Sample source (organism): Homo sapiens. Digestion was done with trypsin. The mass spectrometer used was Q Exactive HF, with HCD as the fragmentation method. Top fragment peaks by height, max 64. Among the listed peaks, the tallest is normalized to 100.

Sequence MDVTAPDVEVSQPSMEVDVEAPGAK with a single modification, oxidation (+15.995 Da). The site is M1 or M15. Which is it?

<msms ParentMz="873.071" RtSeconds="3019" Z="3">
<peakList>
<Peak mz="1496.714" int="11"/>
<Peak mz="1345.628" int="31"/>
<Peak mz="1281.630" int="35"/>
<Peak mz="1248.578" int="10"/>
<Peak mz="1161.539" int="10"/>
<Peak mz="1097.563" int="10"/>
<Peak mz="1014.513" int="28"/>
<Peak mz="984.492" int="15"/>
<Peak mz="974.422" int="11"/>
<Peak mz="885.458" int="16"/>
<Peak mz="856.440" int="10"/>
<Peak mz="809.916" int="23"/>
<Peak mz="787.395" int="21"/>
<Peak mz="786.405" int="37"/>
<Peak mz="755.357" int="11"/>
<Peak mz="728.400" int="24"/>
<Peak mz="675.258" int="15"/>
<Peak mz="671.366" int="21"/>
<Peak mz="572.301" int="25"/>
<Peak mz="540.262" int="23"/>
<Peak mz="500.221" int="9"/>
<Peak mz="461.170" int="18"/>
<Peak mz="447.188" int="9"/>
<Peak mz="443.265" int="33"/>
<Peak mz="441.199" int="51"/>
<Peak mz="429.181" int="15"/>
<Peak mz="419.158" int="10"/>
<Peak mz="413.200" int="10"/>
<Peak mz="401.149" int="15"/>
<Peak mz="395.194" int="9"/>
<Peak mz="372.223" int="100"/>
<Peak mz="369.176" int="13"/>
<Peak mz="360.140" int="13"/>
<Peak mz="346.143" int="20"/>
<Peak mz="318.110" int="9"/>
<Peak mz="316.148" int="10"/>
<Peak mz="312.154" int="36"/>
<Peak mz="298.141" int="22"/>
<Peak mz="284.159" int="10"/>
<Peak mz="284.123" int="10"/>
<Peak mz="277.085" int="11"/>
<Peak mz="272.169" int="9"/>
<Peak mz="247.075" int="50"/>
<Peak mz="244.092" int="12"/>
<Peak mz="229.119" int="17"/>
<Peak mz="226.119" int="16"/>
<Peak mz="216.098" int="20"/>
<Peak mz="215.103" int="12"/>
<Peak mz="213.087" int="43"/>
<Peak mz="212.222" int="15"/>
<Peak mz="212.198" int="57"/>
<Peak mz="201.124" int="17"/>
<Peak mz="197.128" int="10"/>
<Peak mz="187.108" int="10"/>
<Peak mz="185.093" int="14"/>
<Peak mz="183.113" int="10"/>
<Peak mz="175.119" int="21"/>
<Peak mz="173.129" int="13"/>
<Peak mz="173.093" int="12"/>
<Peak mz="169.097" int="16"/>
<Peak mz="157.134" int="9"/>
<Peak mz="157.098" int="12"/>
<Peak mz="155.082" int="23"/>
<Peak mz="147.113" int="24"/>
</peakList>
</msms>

What is seen for b2 at 247.075, b3 at 346.143 and y13 at 1345.628 fits M15 and does not fit M1. M15 is the modified position, so the peptide reads MDVTAPDVEVSQPSM(+15.99)EVDVEAPGAK.

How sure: 99%
Peak identities:
- 372.22: y4
- 441.20: internal PDVE
- 247.08: b2
- 786.41: y8
- 312.15: internal PDV
- 1281.63: y13-CH4SO
- 443.27: y5
- 1345.63: y13
- 1014.51: y10
- 572.30: y6
- 147.11: y1
- 540.26: internal PDVEV
- 298.14: internal EAP
- 671.37: y7
- 346.14: b3
- 461.17: internal PSM(+15.99)E
- 201.12: y2-NH3
- 226.12: internal APG
- 885.46: y9
- 429.18: b4-H2O
- 1496.71: y15-CH4SO
- 284.12: internal APD
- 1248.58: y12
- 1161.54: y11
- 316.15: internal DVT
- 500.22: b5-H2O
- 447.19: b4